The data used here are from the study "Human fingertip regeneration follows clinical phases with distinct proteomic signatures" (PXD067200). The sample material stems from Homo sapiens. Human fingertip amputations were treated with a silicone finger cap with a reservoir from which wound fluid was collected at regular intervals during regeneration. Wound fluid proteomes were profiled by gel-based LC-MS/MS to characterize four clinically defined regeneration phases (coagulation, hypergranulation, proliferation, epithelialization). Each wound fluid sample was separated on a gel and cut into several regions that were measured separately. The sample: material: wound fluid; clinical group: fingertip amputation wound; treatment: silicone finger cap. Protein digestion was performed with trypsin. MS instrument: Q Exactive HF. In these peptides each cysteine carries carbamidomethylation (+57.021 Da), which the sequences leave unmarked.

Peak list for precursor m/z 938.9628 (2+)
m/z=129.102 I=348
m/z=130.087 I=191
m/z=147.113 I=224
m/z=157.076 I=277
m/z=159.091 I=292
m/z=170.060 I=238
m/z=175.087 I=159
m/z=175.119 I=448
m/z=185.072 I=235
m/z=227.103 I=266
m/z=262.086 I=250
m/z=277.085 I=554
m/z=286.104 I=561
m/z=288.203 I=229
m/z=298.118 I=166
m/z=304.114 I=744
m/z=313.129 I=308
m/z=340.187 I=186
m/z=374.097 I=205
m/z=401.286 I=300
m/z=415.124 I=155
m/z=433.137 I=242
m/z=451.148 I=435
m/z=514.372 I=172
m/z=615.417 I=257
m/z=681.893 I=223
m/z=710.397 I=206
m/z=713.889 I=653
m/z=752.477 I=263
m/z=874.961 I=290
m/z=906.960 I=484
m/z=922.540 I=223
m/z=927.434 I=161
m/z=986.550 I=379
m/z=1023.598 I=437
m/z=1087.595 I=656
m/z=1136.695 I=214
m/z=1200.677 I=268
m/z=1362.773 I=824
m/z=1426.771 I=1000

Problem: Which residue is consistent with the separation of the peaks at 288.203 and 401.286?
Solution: A difference of 113.083 is observed; it matches leucine or isoleucine (L/I), residue mass 113.084.

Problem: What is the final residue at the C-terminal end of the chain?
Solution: Arginine (R)

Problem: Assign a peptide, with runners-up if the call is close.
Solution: SSEM[+15.9949]PELTSM[+15.9949]HTLLLR
Posterior probability: 0.99

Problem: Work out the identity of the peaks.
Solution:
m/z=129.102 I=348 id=?
m/z=130.087 I=191 id=?
m/z=147.113 I=224 id=?
m/z=157.076 I=277 id=?
m/z=159.091 I=292 id=?
m/z=170.060 I=238 id=?
m/z=175.087 I=159 id=?
m/z=175.119 I=448 id=y1
m/z=185.072 I=235 id=?
m/z=227.103 I=266 id=int PE
m/z=262.086 I=250 id=?
m/z=277.085 I=554 id=int EM[+15.9949]
m/z=286.104 I=561 id=b3-H2O
m/z=288.203 I=229 id=y2
m/z=298.118 I=166 id=?
m/z=304.114 I=744 id=b3
m/z=313.129 I=308 id=?
m/z=340.187 I=186 id=int PEL
m/z=374.097 I=205 id=?
m/z=401.286 I=300 id=y3
m/z=415.124 I=155 id=?
m/z=433.137 I=242 id=b4-H2O
m/z=451.148 I=435 id=b4
m/z=514.372 I=172 id=y4
m/z=615.417 I=257 id=y5
m/z=681.893 I=223 id=y12-CH4SO++
m/z=710.397 I=206 id=?
m/z=713.889 I=653 id=y12++
m/z=752.477 I=263 id=y6
m/z=874.961 I=290 id=?
m/z=906.960 I=484 id=precursor-CH4SO++
m/z=922.540 I=223 id=?
m/z=927.434 I=161 id=?
m/z=986.550 I=379 id=y8
m/z=1023.598 I=437 id=y9-CH4SO
m/z=1087.595 I=656 id=y9
m/z=1136.695 I=214 id=?
m/z=1200.677 I=268 id=y10
m/z=1362.773 I=824 id=y12-CH4SO
m/z=1426.771 I=1000 id=y12

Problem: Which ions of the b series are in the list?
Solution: b3 and b4.

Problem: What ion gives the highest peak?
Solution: m/z 1426.771 represents y12, namely the last 12 residues (PELTSMHTLLLR), charge 1+.

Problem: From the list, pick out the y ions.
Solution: y1, y2, y3, y4, y5, y6, y8, y9, y10 and y12.